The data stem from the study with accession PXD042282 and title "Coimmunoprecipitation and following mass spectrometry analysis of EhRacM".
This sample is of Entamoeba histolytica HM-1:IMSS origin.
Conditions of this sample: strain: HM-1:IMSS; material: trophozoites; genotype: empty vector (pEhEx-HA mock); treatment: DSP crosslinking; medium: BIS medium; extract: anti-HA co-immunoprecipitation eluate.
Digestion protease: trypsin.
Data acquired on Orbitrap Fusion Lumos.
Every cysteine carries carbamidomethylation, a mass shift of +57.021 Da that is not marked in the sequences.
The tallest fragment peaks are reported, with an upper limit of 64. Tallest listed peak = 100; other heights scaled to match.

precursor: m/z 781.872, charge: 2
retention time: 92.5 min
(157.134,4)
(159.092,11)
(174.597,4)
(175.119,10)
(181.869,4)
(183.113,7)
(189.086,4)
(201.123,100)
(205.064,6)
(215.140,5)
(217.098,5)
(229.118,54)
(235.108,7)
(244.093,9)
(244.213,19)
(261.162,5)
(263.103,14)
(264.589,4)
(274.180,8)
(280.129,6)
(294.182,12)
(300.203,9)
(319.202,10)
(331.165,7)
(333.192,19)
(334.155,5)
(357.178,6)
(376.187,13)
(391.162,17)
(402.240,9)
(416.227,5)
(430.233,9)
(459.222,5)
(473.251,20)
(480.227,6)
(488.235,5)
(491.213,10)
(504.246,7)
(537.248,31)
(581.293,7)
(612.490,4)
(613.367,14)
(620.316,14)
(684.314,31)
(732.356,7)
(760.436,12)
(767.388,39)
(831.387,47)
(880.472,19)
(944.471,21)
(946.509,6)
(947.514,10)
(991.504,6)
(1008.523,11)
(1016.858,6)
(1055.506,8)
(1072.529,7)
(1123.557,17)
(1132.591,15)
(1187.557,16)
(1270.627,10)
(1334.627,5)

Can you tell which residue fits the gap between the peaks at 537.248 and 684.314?
That is a gap of 147.066, so it matches phenylalanine (F) (residue mass 147.068).

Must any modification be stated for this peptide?
Yes, namely oxidation on M10.

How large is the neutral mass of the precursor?
A neutral mass of 1561.729 Da follows from (m/z − 1.00728) × 2.

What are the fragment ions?
159.09 is imm. W; 201.12 is a2; 205.06 is int(GM(+15.99)); 229.12 is b2; 235.11 is int(FD-CO); 244.09 is int(DQ); 261.16 is int(LF); 263.10 is int(FD); 333.19 is y2; 357.18 is int(DQL); 376.19 is b3; 391.16 is int(FDQ); 416.23 is y3-CH4SO; 473.25 is y4-CH4SO; 480.23 is y3; 491.21 is b4; 504.25 is int(LFDQ); 537.25 is y4; 620.32 is y5-CH4SO; 684.31 is y5; 732.36 is b6; 767.39 is y6-CH4SO; 831.39 is y6; 880.47 is y7-CH4SO; 944.47 is y7; 1055.51 is y8-NH3; 1072.53 is y8; 1123.56 is y9-CH4SO; 1187.56 is y9; 1270.63 is y10-CH4SO; 1334.63 is y10

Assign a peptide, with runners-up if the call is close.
{"DLFDQLFFGM(+15.99)WK": "confident, 99%"}

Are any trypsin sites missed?
Count: 0.

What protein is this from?
Amino acid transporter, putative (EHI_129510, C4MAA8), residues 290 to 301.

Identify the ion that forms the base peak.
The peak at m/z 201.123 is a2: the first 2 residues (DL), charge 1+, minus CO.

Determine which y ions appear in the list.
y2, y3, y4, y5, y6, y7, y8, y9 and y10.